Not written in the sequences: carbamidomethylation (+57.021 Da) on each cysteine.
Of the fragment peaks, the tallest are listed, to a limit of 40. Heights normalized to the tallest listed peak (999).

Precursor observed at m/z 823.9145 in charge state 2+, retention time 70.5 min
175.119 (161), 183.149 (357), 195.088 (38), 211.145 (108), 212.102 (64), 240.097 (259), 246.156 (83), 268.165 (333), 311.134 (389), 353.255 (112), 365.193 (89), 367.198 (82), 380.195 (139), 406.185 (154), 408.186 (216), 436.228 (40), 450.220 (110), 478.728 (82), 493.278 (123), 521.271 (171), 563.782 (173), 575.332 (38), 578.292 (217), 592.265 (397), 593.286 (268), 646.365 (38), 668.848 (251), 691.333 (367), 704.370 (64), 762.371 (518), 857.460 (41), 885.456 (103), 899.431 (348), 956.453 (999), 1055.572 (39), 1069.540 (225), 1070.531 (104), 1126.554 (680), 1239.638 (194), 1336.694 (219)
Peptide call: (pyro)-QQAPLGLGHAVWCAR
Estimated confidence: 99%
Modified residues: cyclisation to pyroglutamate on the N-terminus
Calculated monoisotopic mass: 1645.8147 Da
Bonds covered: 13 of 14
From protein: UTP--glucose-1-phosphate uridylyltransferase (HYPDE_36903, N0B9Z5)
Location: 109-123
Annotation: y(1) (175.119); internal PL-CO (183.149); internal GH (195.088); internal PL (211.145); a(2) (212.102); b(2) (240.097); y(2) (246.156); internal PLG (268.165); b(3) (311.134); internal GLGH (365.193); a(4) (380.195); y(3) (406.185); b(4) (408.186); y(7) 2+ (450.220); y(8) 2+ (478.728); a(5) (493.278); b(5) (521.271); y(10) 2+ (563.782); internal PLGLGH (575.332); b(6) (578.292); y(4) (592.265); y(12) 2+ (668.848); y(5) (691.333); y(13) 2+ (704.370); y(6) (762.371); a(9) (857.460); b(9) (885.456); y(7) (899.431); y(8) (956.453); b(11) (1055.572); y(9) (1069.540); y(10) (1126.554); y(11) (1239.638); y(12) (1336.694)

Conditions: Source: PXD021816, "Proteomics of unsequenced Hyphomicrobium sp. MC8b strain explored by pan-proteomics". The sample comes from Hyphomicrobium sp. MC8b. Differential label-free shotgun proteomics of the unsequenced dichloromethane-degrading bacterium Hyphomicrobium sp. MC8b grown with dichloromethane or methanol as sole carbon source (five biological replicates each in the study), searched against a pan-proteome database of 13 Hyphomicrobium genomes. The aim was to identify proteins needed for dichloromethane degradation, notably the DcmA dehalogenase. Recorded for this sample: strain: MC8b; material: cells; medium: mineral minimal medium; time: exponential phase; genome: PRJEB40967. Protein cleavage by trypsin. What were the spectra measured on? Q Exactive HF.